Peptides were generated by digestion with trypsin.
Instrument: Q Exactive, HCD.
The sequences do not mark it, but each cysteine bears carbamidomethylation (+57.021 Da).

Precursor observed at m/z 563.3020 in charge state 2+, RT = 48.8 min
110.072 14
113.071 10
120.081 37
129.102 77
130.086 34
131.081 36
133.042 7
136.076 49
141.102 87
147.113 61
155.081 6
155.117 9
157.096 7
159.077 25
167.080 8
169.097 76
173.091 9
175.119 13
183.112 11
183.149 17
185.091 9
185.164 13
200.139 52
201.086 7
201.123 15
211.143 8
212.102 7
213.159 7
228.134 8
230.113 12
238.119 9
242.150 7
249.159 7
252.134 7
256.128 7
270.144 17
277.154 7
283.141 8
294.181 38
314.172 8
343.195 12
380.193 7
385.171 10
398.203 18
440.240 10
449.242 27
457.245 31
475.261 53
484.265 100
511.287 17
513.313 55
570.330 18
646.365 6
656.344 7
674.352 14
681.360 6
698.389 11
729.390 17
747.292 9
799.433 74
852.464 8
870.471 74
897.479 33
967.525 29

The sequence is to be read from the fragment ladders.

Precursor neutral mass is 1124.589 Da (m/z 563.3020, charge state 2+).

y series | from C-terminus | start H2O + H+ (19.018):
y1 147.113: +128.095 = K
y2 294.181: +147.068 = F
y3 457.245: +163.064 = Y
y4 570.330: +113.085 = L/I
y5 698.389: +128.059 = Q
y6 799.433: +101.044 = T
y7 870.471: +71.038 = A
y8 967.525: +97.054 = P
From the final y ion to the whole peptide (MH+): 158.07 = a gap (could be A + S, or G + T, in either order)

Start at 1.007 (a proton) and follow the b series from the N-terminus:
b2 159.077: +158.070 = a gap (could be A + S, or G + T, in either order)
b3 256.128: +97.051 = P

The steps fix (158.070 Da)PATQLYFK, where a mass stands for residues that they leave open. L stands for leucine or isoleucine, which have the same mass.

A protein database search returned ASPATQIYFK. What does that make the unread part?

AS accounts for the 158.070 gap (calc. 158.069).
Peptide mass: 1124.587 Da (calculated).

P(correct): 0.99
Interpreted peaks: 147.11 -> y(1), 294.18 -> y(2), 457.25 -> y(3), 570.33 -> y(4), 698.39 -> y(5), 799.43 -> y(6), 870.47 -> y(7), 967.53 -> y(8), 484.27 -> y(8) 2+, 159.08 -> b(2), 256.13 -> b(3), 129.10 -> y(1)-H2O, 130.09 -> y(1)-NH3, 277.15 -> y(2)-NH3, 681.36 -> y(5)-NH3, 852.46 -> y(7)-H2O, 475.26 -> y(8)-H2O 2+, 238.12 -> b(3)-H2O, 131.08 -> a(2), 228.13 -> a(3), 141.10 -> internal PA-CO, 155.08 -> internal AT-H2O, 157.10 -> internal SP-CO, 167.08 -> internal SP-H2O, 169.10 -> internal PA, 173.09 -> internal AT, 185.09 -> internal SP, 212.10 -> internal TQ-H2O, 230.11 -> internal TQ, 242.15 -> internal QI, 252.13 -> internal PAT-H2O, 270.14 -> internal PAT, 343.20 -> internal TQI, 398.20 -> internal PATQ, 511.29 -> internal PATQI, 674.35 -> internal PATQIY, 120.08 -> immonium F, 136.08 -> immonium Y